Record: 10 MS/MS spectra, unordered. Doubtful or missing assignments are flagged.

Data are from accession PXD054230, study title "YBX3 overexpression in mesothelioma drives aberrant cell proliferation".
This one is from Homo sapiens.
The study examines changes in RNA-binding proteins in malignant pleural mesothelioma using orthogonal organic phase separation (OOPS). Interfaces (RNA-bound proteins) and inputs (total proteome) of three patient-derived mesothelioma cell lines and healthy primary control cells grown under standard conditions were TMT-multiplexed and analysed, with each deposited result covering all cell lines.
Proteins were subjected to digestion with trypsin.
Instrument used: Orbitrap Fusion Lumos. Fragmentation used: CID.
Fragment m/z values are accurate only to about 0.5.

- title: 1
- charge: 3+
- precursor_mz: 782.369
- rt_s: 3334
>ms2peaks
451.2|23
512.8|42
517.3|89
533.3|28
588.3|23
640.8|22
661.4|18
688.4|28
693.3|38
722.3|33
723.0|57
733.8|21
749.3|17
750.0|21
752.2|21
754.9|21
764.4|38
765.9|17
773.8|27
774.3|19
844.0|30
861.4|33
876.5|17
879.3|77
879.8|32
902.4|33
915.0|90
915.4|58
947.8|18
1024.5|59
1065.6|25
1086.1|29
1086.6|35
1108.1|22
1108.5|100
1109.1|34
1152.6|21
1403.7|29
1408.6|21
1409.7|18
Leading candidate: (+304.21)-GESDPAYQQYQDAAN(+0.98)NLR, probability 70% / (+304.21)-GESDPAYQQYQDAANN(+0.98)LR, probability 25%
The doubt is over which residue is modified.
Assignments (best match): y4 517.3; y9^2+ 533.3; y5 588.3; b9^2+ 640.8; y11^2+ 661.4; b4 693.3; b10^2+ 722.3; y12-18^2+ 733.8; y7 774.3; b12^2+ 844.0; b6 861.4; b13^2+ 879.3; y8 902.4; b14^2+ 915.0; b7 1024.5; y9 1065.6; b17^2+ 1086.1; b8 1152.6

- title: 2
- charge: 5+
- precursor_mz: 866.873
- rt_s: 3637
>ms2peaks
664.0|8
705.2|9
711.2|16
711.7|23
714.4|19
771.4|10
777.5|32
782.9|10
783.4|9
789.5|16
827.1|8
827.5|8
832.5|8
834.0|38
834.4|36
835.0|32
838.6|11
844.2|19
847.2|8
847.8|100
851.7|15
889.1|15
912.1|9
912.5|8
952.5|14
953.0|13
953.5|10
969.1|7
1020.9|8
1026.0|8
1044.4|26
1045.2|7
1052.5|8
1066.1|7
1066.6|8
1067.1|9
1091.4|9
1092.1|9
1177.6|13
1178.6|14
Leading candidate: (+304.21)-STAQQELDGK(+304.21)PAS(+79.97)PTPVIVASHTANK(+304.21)EEK(+304.21), probability 65% / (+304.21)-STAQQELDGK(+304.21)PASPT(+79.97)PVIVASHTANK(+304.21)EEK(+304.21), probability 10%
The doubt is over which residue is modified.
Assignments (best match): y6^2+ 664.0; y14^3+ 711.2; y7^2+ 714.4; y16^3+ 777.5; y8^2+ 782.9; b10^2+ 834.0; y19^3+ 889.1; b13-98^2+ 952.5; y14^2+ 1066.6; b8 1177.6

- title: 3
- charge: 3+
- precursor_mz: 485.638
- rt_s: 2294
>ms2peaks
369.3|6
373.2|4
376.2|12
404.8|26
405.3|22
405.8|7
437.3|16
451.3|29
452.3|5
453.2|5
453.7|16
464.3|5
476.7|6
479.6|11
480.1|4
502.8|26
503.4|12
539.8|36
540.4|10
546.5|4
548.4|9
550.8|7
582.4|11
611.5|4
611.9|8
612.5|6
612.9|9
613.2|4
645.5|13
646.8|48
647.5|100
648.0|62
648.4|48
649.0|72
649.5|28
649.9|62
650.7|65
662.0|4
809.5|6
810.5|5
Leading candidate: K(+304.21)LQAQMK(+304.21), probability 55%
Assignments: b4^2+ 373.2; a1 405.3; b5^2+ 437.3; y1 451.3; y1 isotope 452.3; p-18^3+ 479.6; b6^2+ 502.8; b2 546.5; y2 582.4

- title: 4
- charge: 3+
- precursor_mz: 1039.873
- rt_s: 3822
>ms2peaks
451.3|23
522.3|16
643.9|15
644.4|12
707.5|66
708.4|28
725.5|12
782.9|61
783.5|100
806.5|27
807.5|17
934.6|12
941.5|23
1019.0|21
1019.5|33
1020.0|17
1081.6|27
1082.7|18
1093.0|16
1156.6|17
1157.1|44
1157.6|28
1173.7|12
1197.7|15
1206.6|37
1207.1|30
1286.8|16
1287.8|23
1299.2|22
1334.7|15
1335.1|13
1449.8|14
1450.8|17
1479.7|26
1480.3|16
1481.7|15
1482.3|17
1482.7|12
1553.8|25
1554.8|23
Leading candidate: (+304.21)-TSRPENAIIYN(+0.98)NNEDFQVGQAK(+304.21), probability 65% / (+304.21)-TSRPEN(+0.98)AIIYNNNEDFQVGQAK(+304.21), probability 10%
The doubt is over which residue is modified.
Assignments (best match): y1 451.3; y2 522.3; b9^2+ 643.9; y4 707.5; y4 isotope 708.4; b10^2+ 725.5; b11^2+ 782.9; y5 806.5; y5 isotope 807.5; y6 934.6; b15^2+ 1019.5; y7 1081.6; y7 isotope 1082.7; b17^2+ or b8-17 1156.6; b8 1173.7; b9 1286.8; b10 1449.8; y11 1553.8; y11 isotope 1554.8

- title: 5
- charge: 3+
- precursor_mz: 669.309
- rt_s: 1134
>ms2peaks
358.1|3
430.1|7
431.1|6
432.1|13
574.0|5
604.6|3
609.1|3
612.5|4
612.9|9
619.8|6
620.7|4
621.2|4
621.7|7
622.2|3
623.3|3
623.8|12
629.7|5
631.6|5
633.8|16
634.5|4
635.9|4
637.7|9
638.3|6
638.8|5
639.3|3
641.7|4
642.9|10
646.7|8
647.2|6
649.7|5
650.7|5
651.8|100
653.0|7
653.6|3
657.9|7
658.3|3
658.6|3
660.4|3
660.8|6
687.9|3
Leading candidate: unassigned

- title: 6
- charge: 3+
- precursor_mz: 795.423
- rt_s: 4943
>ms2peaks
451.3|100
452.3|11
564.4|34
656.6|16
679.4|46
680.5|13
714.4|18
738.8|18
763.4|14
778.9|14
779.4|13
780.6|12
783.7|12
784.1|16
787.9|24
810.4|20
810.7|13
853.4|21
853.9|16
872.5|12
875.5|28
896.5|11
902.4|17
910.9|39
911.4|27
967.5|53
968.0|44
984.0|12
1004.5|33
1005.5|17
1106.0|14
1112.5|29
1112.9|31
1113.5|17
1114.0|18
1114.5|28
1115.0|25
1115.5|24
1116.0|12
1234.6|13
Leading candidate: (+304.21)-SN(+0.98)QQLENDLNLMDIK(+304.21), probability 45% / (+304.21)-SNQQLEN(+0.98)DLNLMDIK(+304.21), probability 30% / (+304.21)-SNQ(+0.98)QLENDLNLMDIK(+304.21), probability 10% / (+304.21)-SNQQLENDLN(+0.98)LMDIK(+304.21), probability 5%
The doubt is over which residue is modified.
Assignments (best match): y1 451.3; y1 isotope 452.3; y2 564.4; y3 679.4; y3 isotope 680.5; b4 763.4; b11-18^2+ 778.9; b11^2+ 787.9; y4 810.4; b12^2+ 853.4; y12^2+ 875.5; b13^2+ 910.9; b14^2+ 967.5; b8 1234.6

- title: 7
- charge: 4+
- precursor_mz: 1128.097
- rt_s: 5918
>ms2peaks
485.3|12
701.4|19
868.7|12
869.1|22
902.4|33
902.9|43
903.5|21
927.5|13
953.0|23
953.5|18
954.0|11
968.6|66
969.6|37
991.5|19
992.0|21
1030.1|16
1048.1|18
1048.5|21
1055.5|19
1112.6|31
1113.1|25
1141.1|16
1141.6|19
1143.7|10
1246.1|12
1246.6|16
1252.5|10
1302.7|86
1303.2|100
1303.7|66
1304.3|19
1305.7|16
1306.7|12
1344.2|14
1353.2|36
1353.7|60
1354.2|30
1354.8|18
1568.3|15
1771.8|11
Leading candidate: (+304.21)-K(+304.21)LDDQSEDEALELEGPLITPGSGSIYSSPGLYSK(+304.21) isolated at M+1, probability 85%
Order taken from the database: K1-E12, P16-L17, P20-I25, Y26-S27, P29-L31, Y32-K34
Assignments: y6^2+ 485.3; y3 701.4; y15^2+ 902.4; y16^2+ 953.0; y6 968.6; y6 isotope 969.6; b12^2+ 991.5; b13^2+ 1048.5; y7 1055.5; b14^2+ 1112.6; b15^2+ 1141.1; b17^2+ 1246.6; b18^2+ 1302.7; y9 1305.7; y9 isotope 1306.7; b19-18^2+ 1344.2; b19^2+ 1353.7

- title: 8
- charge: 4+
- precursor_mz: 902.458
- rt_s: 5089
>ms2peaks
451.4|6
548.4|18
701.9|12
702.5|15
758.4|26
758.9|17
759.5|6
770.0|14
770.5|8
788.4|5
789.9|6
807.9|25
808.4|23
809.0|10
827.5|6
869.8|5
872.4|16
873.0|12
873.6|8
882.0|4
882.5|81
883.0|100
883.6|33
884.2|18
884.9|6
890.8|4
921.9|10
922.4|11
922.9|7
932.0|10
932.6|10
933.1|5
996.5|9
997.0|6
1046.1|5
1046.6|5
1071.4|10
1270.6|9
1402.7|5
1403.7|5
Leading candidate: (+304.21)-EFFVDDSEEIVEVPQPDPNQPK(+304.21)PEGR isolated at M+1, probability 50% / (+304.21)-EFFVDDSEEIVEVPQPDPN(+0.98)QPK(+304.21)PEGR, probability 20% / (+304.21)-EFFVDDSEEIVEVPQ(+0.98)PDPNQPK(+304.21)PEGR, probability 10%
Assignments (best match): b9^2+ 701.9; b10^2+ 758.4; y11^2+ 770.0; b11^2+ 807.9; b4 827.5; y5-18 or b12^2+ 872.4; y13^2+ 882.5; y5 890.8; b13^2+ 922.4; y14^2+ 932.0; y15^2+ 996.5; y16^2+ 1046.1; b9 1402.7; b9 isotope 1403.7

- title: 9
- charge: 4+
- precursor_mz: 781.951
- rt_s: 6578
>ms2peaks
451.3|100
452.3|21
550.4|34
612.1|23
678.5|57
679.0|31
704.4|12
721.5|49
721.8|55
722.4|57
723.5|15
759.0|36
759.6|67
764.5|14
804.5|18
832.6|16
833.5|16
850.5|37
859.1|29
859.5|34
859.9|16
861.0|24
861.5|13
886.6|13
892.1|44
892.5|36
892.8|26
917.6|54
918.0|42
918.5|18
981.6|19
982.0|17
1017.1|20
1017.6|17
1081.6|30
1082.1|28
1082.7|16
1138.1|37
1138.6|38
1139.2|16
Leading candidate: (+304.21)-EIEELK(+304.21)QELIQAEIQN(+0.98)GVK(+304.21), probability 90%
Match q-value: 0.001 | Order taken from the database: E1-E8, N16-G17
Assignments: y1 451.3; y1 isotope 452.3; y2 550.4; y4-18 704.4; y4 722.4; y4 isotope 723.5; y11^2+ 759.6; b8^2+ 804.5; y5-18 832.6; y5 850.5; b9^2+ 861.0; b10^2+ 917.6; b11^2+ 981.6; b12^2+ 1017.1; b13^2+ 1081.6; b14^2+ 1138.6

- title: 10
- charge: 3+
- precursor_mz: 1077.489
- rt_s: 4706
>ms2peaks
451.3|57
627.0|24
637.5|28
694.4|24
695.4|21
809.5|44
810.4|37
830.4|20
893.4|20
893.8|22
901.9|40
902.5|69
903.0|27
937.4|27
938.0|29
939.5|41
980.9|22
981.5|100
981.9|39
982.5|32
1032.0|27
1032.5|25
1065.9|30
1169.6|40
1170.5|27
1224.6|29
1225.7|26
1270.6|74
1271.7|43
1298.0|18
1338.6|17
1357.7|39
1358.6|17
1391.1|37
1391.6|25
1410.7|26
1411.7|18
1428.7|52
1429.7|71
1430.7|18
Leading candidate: (+304.21)-YNLDEETTSAGSGDDFDQGDN(+0.98)GWK(+304.21), probability 98%
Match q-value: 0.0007 | Order taken from the database: Y1-E5, E6-T7, G11-S12, G13-F16, D17-Q18, G19-D20
Assignments: y1 451.3; y2 637.5; y3 694.4; y4 809.5; y12^2+ 830.4; y14-17^2+ or y14-18^2+ 893.4; y14^2+ 901.9; y15^2+ 937.4; b5 939.5; y16^2+ 980.9; y6 981.5; b7 1169.6; b7 isotope 1170.5; y8 1224.6; y8 isotope 1225.7; b8 1270.6; b8 isotope 1271.7; b22^2+ 1298.0; b9 1357.7; b9 isotope 1358.6; b10-18 1410.7; b10 1428.7